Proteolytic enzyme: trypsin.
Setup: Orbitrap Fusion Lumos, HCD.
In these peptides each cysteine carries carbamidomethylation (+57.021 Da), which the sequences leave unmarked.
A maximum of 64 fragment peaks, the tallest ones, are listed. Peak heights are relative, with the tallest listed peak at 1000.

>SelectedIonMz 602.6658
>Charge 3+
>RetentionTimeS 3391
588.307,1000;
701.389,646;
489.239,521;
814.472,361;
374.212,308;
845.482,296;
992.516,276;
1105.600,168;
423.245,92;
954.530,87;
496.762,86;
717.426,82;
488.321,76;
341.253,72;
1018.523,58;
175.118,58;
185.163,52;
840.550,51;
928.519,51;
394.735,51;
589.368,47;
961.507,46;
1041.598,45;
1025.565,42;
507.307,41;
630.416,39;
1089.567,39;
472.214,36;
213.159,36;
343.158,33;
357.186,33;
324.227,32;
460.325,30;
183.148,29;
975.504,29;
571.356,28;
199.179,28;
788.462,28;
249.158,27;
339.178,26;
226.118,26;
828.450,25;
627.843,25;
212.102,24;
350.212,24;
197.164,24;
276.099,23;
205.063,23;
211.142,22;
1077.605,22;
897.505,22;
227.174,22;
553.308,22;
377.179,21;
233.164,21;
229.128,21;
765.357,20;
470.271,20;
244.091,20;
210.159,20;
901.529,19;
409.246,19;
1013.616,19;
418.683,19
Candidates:
* KVLFTQAGM[Oxidation]LLVDQAR, firm, 99%
Mods: oxidation on M9
Molecular formula: C80H136N22O23S
Mass error: -6.3 ppm
Explained intensity: 91%
Neutral mass: 1804.976 Da
Fragment matches: y1 175.12 | int(VL-CO) 185.16 | int(LL-CO) 199.18 | int(GM[Oxidation]) 205.06 | b2-H2O 210.16 | b2-NH3 211.14 | int(VL) 213.16 | int(LL) 227.17 | y2-NH3 229.13 | int(DQ) 244.09 | int(AGM[Oxidation]) 276.10 | b3-NH3 324.23 | b3 341.25 | int(VDQ) 343.16 | b6-H2O++ 350.21 | y3-NH3 357.19 | y3 374.21 | int(FTQ) 377.18 | b7++ 394.74 | b8++ 423.25 | a4 460.33 | y4-NH3 472.21 | b4 488.32 | y4 489.24 | b9++ 496.76 | b10++ 553.31 | b5-H2O 571.36 | y5 588.31 | b5 589.37 | y6 701.39 | b6 717.43 | b7 788.46 | y7 814.47 | b8-NH3 828.45 | b8 845.48 | y8-CH4SO 897.51 | b9-CH4SO 928.52 | y9-CH4SO 954.53 | y8 961.51 | b9 992.52 | y9 1018.52 | y10-CH4SO 1025.57 | b10-CH4SO 1041.60 | a10 1077.61 | y10 1089.57 | b10 1105.60